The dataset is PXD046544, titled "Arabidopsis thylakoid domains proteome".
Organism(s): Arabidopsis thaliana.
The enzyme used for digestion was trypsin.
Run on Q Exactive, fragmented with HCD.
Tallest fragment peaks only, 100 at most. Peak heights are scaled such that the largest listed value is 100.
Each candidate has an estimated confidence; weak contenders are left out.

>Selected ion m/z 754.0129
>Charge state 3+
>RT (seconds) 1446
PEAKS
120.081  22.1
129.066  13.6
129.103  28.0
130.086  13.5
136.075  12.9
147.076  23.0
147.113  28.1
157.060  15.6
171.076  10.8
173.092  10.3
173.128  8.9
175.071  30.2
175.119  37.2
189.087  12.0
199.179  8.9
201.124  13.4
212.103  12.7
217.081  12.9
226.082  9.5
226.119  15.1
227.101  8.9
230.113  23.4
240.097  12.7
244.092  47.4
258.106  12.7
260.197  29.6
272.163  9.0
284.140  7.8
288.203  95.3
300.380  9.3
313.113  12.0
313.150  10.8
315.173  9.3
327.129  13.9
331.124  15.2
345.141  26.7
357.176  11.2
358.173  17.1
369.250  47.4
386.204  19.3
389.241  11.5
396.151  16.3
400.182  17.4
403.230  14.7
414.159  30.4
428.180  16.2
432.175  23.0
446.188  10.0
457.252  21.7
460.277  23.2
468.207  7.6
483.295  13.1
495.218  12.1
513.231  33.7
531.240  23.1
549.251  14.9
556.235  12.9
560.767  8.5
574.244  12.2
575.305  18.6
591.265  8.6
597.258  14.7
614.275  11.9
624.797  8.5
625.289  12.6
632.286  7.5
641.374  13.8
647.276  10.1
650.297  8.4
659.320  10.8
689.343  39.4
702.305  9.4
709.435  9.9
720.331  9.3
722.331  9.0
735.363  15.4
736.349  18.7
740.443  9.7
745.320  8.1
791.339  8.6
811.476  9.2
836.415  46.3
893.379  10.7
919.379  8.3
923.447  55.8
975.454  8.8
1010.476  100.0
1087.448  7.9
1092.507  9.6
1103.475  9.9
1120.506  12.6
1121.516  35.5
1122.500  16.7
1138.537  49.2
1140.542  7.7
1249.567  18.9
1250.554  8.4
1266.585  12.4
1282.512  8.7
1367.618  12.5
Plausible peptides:
#1 SSSSTVTDQTQQSSFNDAELK (prob. 0.99)
Modified residues: none
Precursor error: +1.3 ppm
Explained intensity: 53%
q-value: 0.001
Neutral mass: 2259.017 Da
Specificity: one end was not made by the enzyme
Residues whose order the peaks leave open: S3-V6, D8-Q9
Assignments: 1010.476 (y9), 923.447 (y8), 1138.537 (y10), 244.092 (b3-H2O), 836.415 (y7), 689.343 (y6), 1121.516 (y10-NH3), 175.071 (b2), 260.197 (y2), 147.113 (y1), 129.103 (y1-H2O), 345.141 (internal TDQ), 230.113 (internal QT), 460.277 (y4), 531.240 (b6-H2O), 147.076 (a2), 432.175 (b5-H2O), 120.081 (Imm-F), 1249.567 (y11-NH3), 575.305 (y5), 358.173 (internal QTQ), 1122.500 (b11), 157.060 (b2-H2O), 331.124 (b4-H2O), 549.251 (b6), 327.129 (internal TDQ-H2O), 130.086 (y1-NH3), 201.124 (internal TV), 217.081 (internal TD), 212.103 (internal QT-H2O), 625.289 (y11-NH3 2+), 1266.585 (y11), 189.087 (internal ST), 389.241 (y3), 171.076 (internal ST-H2O), 893.379 (b9), 446.188 (internal TDQT), 173.128 (internal TV-CO), 624.797 (y11-H2O 2+), 560.767 (y10-H2O 2+), 1250.554 (b12), 650.297 (b7), 632.286 (b7-H2O)